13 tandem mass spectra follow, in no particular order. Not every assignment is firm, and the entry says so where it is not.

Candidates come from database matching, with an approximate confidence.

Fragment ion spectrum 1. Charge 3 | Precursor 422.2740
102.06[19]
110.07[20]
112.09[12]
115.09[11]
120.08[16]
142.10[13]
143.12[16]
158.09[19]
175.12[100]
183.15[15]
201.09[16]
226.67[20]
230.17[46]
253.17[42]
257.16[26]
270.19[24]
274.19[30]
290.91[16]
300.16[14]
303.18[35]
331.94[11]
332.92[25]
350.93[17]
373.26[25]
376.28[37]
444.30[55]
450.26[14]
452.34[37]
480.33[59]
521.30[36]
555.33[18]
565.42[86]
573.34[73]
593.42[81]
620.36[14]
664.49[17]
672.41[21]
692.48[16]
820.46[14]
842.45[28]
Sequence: LRPILVEAVVR (confidence 0.99)
Intensity explained: 66%
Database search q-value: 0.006
Taxon: Cupriavidus necator
Marked peaks: 175.12: y1; 565.42: a5; 593.42: b5; 573.34: y5; 480.33: b4; 444.30: y4; 253.17: b2-17; 452.34: a4; 274.19: y2; 257.16: y2-17; 373.26: y3; 270.19: b2; 672.41: y6; 102.06: imm. E; 158.09: y1-17; 555.33: y5-18; 664.49: a6; 201.09: int EA; 692.48: b6; 300.16: int VEA; 112.09: imm. R-17

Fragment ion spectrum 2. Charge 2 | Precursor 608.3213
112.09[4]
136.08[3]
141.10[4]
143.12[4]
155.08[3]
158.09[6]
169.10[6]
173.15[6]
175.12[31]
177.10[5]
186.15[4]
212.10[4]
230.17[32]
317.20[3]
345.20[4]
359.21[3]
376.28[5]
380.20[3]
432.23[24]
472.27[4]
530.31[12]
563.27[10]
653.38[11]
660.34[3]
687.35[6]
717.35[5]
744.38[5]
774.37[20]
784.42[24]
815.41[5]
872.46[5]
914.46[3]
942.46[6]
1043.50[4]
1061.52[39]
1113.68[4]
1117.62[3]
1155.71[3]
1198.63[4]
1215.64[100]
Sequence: (tmt)-SDMPGGPAVR (confidence 0.99)
Intensity explained: 66%
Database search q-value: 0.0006
Taxon: Cupriavidus necator
Peptide ends: one end was not made by the enzyme
Marked peaks: 1215.64: precursor; 230.17: intact tag; 175.12: y1; 784.42: y8; 432.23: b2; 774.37: b6; 653.38: y7; 563.27: b3; 942.46: b8; 158.09: y1-17; 717.35: b5; 212.10: int PGG; 112.09: imm. R-17; 380.20: int PGGPA; 914.46: a8; 317.20: b1

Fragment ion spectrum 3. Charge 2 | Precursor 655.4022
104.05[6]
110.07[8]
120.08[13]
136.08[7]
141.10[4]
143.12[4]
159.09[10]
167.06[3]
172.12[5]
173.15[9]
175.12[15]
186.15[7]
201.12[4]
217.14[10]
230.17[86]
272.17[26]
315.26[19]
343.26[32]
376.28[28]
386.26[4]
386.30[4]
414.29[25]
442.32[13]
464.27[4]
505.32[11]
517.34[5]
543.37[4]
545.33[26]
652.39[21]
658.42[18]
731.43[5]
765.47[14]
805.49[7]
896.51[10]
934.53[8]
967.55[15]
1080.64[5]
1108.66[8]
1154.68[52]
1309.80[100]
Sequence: (tmt)-LAMIFEK(tmt) (confidence 0.99)
Intensity explained: 68%
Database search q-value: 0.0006
Taxon: Cupriavidus necator
Peptide ends: one end was not made by the enzyme
Marked peaks: 1309.80: precursor; 230.17: intact tag; 343.26: b1; 376.28: y1; 545.33: b3; 414.29: b2; 652.39: y3; 315.26: a1; 658.42: b4; 967.55: y6; 765.47: y4; 120.08: imm. F; 505.32: y2; 896.51: y5; 934.53: b6; 805.49: b5; 104.05: imm. M; 517.34: a3; 386.30: a2

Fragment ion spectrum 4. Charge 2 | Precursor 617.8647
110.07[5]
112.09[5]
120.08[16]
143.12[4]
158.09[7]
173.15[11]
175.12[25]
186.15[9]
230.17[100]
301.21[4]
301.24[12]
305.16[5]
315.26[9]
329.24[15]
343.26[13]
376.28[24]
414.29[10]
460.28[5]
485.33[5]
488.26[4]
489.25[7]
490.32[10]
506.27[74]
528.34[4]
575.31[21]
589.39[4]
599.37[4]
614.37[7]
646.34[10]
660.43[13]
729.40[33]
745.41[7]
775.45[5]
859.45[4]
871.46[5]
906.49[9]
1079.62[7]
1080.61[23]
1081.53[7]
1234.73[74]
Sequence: (tmt)-VMDAVNK(tmt) (confidence 0.99)
Intensity explained: 50%
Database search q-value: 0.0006
Peptide ends: one end was not made by the enzyme
Marked peaks: 230.17: intact tag; 1234.73: precursor; 376.28: y1; 575.31: b3; 329.24: b1; 660.43: y4; 301.24: a1; 646.34: b4; 490.32: y2; 906.49: y6; 745.41: b5; 775.45: y5; 460.28: b2; 589.39: y3

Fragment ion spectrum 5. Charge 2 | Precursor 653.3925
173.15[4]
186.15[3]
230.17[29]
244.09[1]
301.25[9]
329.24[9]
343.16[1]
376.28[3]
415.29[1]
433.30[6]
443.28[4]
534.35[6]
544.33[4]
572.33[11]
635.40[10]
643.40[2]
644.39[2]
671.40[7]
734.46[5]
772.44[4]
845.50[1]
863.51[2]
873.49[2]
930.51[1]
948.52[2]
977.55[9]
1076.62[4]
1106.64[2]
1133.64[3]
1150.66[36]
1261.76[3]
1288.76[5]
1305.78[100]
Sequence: (tmt)-VNEVTTGK(tmt) (confidence 0.99)
Intensity explained: 79%
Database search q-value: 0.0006
Taxon: Cupriavidus necator
Peptide ends: one end was not made by the enzyme
Marked peaks: 1305.78: precursor; 230.17: intact tag; 572.33: b3; 635.40: y4; 329.24: b1; 977.55: y7; 301.25: a1; 671.40: b4; 433.30: y2; 534.35: y3; 734.46: y5; 544.33: a3; 443.28: b2; 772.44: b5; 376.28: y1; 873.49: b6; 863.51: y6; 644.39: precursor-18^2; 643.40: a4; 930.51: b7; 845.50: y6-18; 415.29: a2; 343.16: int NEV

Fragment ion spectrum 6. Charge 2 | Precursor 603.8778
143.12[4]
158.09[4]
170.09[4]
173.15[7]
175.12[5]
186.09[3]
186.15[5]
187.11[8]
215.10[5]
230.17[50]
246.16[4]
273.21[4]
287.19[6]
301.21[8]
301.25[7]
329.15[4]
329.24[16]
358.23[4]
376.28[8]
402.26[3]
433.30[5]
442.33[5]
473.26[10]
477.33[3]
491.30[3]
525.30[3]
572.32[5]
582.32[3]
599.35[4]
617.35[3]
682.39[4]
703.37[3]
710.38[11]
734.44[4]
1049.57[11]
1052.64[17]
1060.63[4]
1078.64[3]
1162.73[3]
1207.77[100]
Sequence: (tmt)-GAGTTLTK(tmt) (confidence 0.80) or another sequence or form (confidence 0.20)
Marked peaks: 230.17: intact tag; 376.28: y1; 287.19: b1; 358.23: b2; 617.35: b5; 477.33: y2

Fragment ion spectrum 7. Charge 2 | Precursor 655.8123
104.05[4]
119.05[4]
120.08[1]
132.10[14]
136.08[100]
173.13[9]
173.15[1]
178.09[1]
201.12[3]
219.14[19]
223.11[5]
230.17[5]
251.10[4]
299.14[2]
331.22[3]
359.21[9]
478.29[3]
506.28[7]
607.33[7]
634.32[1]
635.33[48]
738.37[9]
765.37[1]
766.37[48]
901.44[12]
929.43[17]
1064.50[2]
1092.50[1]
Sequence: (tmt)-EFEMYYSL (confidence 0.99)
Intensity explained: 94%
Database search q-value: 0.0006
Taxon: Cupriavidus necator
Peptide ends: one end was not made by the enzyme
Marked peaks: 136.08: imm. Y; 635.33: b3; 766.37: b4; 219.14: y2; 929.43: b5; 132.10: y1; 901.44: a5; 359.21: b1; 738.37: a4; 506.28: b2; 607.33: a3; 230.17: intact tag; 223.11: int YS-28; 251.10: int YS; 104.05: imm. M; 201.12: y2-18; 331.22: a1; 478.29: a2; 1064.50: a6; 120.08: imm. F; 1092.50: b6

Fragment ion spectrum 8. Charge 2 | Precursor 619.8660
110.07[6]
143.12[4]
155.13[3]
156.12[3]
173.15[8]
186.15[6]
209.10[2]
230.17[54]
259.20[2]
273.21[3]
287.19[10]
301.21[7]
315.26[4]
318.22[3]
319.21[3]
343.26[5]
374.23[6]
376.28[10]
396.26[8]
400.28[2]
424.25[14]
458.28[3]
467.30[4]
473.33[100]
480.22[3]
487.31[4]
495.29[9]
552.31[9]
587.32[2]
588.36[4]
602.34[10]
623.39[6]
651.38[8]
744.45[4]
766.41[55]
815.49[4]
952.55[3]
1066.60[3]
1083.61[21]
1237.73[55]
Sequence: (tmt)-GHAGVDPK(tmt) (confidence 0.99)
Intensity explained: 66%
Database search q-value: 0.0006
Taxon: Cupriavidus necator
Peptide ends: one end was not made by the enzyme
Marked peaks: 473.33: y2; 766.41: b6; 230.17: intact tag; 424.25: b2; 287.19: b1; 376.28: y1; 495.29: b3; 552.31: b4; 396.26: a2; 651.38: b5; 623.39: a5; 110.07: imm. H; 467.30: a3; 815.49: y6; 744.45: y5; 588.36: y3; 952.55: y7; 259.20: a1; 209.10: int HA

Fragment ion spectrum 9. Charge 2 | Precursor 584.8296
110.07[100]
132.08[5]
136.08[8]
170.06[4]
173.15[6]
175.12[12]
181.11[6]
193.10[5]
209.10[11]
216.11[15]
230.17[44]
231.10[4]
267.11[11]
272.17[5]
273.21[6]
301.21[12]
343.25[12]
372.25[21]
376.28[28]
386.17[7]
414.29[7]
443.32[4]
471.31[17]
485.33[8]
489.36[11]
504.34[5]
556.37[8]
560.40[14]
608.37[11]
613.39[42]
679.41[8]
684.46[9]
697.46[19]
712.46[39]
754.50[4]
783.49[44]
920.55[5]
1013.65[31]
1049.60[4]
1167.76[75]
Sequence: (tmt)-LAAAGVAHET (confidence 0.99)
Intensity explained: 53%
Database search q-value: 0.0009
Taxon: Cupriavidus necator
Peptide ends: one end was not made by the enzyme
Marked peaks: 110.07: imm. H; 230.17: intact tag; 783.49: b7; 613.39: b5; 712.46: b6; 343.25: b1; 267.11: int HE; 209.10: int AH; 684.46: a6; 556.37: b4; 485.33: b3; 414.29: b2; 386.17: y3; 181.11: int AH-28; 920.55: b8; 231.10: y2-18; 1049.60: b9

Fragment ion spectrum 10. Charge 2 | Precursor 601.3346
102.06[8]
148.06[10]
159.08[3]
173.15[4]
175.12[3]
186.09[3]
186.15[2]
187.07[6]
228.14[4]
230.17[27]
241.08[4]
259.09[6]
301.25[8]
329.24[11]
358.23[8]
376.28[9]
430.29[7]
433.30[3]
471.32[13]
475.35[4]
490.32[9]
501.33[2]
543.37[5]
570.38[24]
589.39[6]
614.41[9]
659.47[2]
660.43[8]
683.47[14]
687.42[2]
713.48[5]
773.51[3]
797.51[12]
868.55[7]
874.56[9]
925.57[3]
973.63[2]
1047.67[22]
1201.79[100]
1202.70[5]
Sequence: (tmt)-QIVLNAGEE (confidence 0.99)
Intensity explained: 34%
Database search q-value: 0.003
Taxon: Cupriavidus necator
Peptide ends: one end was not made by the enzyme
Marked peaks: 230.17: intact tag; 570.38: b3; 683.47: b4; 471.32: b2; 797.51: b5; 148.06: y1; 358.23: b1; 102.06: imm. E; 868.55: b6; 259.09: y2-18; 925.57: b7

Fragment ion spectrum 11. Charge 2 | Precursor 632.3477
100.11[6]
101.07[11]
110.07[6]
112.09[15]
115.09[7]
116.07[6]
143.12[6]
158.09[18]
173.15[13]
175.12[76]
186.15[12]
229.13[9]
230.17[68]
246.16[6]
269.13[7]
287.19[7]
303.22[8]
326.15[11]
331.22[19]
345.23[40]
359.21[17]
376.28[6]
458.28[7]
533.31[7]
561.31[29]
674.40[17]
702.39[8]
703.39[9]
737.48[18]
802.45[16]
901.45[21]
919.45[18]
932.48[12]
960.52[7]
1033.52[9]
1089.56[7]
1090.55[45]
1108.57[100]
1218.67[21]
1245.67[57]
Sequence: (tmt)-TTELQTGQR picked at isotope +1 (confidence 0.99)
Intensity explained: 41%
Taxon: Cupriavidus necator
Marked peaks: 175.12: y1; 230.17: intact tag; 561.31: b3; 331.22: b1; 158.09: y1-17; 674.40: b4; 802.45: b5; 112.09: imm. R-17; 932.48: y8; 101.07: imm. Q; 703.39: y6+i; 303.22: a1; 702.39: y6; 533.31: a3; 960.52: b7

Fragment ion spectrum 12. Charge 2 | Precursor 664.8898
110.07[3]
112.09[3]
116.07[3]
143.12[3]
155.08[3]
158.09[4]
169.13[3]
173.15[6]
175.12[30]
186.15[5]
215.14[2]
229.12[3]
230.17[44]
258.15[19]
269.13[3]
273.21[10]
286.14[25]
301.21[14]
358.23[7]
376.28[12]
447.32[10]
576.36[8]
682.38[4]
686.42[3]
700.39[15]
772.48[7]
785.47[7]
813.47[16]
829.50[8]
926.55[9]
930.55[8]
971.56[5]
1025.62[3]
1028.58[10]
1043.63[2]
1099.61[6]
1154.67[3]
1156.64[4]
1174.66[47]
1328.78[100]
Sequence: (tmt)-AGPSTGIIVER (confidence 0.99)
Intensity explained: 65%
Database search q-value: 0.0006
Peptide ends: one end was not made by the enzyme
Marked peaks: 1328.78: precursor; 230.17: intact tag; 175.12: y1; 286.14: int PST; 813.47: b7; 700.39: b6; 301.21: b1; 1028.58: y10; 273.21: a1; 926.55: b8; 358.23: b2; 785.47: a7; 971.56: y9; 682.38: b6-18; 158.09: y1-17; 112.09: imm. R-17; 1154.67: b10; 1025.62: b9; 686.42: y6

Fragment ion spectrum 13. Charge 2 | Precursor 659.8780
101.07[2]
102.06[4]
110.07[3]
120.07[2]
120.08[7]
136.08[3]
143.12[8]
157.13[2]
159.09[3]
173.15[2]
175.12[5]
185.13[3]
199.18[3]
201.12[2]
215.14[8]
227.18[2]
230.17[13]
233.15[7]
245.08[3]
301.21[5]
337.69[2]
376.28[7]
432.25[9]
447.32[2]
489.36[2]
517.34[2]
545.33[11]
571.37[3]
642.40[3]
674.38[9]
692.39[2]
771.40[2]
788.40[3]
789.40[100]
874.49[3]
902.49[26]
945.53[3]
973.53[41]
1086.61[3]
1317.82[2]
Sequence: (tmt)-AMLEDIAILT (confidence 0.99)
Intensity explained: 81%
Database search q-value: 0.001
Taxon: Cupriavidus necator
Peptide ends: one end was not made by the enzyme
Marked peaks: 789.40: b5; 973.53: b7; 902.49: b6; 230.17: intact tag; 545.33: b3; 432.25: b2; 674.38: b4; 215.14: y2-18; 233.15: y2; 301.21: b1; 102.06: y1-18; 199.18: int IL-28; 245.08: int ED; 874.49: a6; 1086.61: b8; 945.53: a7; 185.13: int IA; 227.18: int IL; 157.13: int IA-28; 771.40: b5-18; 517.34: a3; 120.07: y1

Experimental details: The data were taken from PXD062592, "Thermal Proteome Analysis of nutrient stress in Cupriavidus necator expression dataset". Organism: Cupriavidus necator H16. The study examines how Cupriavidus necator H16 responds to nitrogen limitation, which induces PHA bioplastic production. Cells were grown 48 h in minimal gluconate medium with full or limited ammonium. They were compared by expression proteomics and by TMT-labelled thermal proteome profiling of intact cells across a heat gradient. Digestion of the proteins employed trypsin. Source instrument: Q Exactive. Multiply charged fragments may be listed at their singly charged m/z, since the data were charge-deconvoluted.